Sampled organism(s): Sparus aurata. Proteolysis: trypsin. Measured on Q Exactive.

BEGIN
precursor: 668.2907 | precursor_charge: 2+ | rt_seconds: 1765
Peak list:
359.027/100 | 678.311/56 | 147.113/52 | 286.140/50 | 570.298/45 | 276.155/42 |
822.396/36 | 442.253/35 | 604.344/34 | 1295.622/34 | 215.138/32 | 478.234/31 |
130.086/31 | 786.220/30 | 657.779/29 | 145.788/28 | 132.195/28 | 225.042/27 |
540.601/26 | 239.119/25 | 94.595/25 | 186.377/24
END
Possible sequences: {"LGDENEAEMAEK": 0.90}
Chemical formula: C53H86N14O24S
Calculated monoisotopic mass: 1334.5660 Da
Source protein: Methylosome subunit pICln (CLNS1A, A0A671UA57)
Stretches of unproven order: L1-D3, E4-E6, A7-E8, M9-A10
Ions assigned:
mz,ion
130.086,y1-NH3
147.113,y1
276.155,y2
286.140,b3
478.234,y4
678.311,y6